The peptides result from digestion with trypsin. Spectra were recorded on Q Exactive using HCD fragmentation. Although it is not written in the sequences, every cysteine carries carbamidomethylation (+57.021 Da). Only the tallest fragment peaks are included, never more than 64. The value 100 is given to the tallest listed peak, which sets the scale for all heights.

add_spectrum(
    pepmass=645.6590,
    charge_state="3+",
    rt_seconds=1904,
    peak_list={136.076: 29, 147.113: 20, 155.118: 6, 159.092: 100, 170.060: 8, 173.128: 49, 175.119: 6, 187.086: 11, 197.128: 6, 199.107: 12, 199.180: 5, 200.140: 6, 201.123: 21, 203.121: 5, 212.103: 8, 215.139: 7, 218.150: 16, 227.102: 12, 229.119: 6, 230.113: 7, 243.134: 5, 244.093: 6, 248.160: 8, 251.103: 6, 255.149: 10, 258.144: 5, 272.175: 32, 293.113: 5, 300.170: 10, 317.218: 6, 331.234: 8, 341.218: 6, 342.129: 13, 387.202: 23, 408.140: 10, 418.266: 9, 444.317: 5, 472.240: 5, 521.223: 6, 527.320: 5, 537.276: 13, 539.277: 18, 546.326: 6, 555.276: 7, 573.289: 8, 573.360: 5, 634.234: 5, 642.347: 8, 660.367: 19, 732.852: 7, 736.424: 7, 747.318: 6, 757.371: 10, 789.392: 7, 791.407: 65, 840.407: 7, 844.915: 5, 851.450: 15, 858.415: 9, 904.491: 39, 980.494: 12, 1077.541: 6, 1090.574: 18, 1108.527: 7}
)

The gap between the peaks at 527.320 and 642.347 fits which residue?
That is a gap of 115.027, so it matches aspartate (D) (residue mass 115.027).

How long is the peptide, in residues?
17 residues long.

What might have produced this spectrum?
{"DGIKLDDTPEDYELIAK": "99%"}

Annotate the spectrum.
y1	147.113
y2	218.150
y3	331.234
y4	444.317
y5	573.360
y6	736.424
y7	851.450
y8	980.494
y9	1077.541
y9(2+)	539.277
b5	527.320
b6	642.347
b7	757.371
b8	858.415
y2-18	200.140
y2-17	201.123
b4-17(2+)	199.107
b8-18	840.407
a3	258.144
internal-PED	342.129
internal-EDY	408.140
internal-KLDD	472.240
internal-DYEL	521.223
internal-PEDYE	634.234
internal-PEDYEL	747.318
Imm-Y	136.076

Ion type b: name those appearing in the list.
b5, b6, b7 and b8.

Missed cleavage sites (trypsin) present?
Cleavage did not occur after K4; the total is 1.

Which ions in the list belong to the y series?
y1, y2, y3, y4, y5, y6, y7, y8 and y9.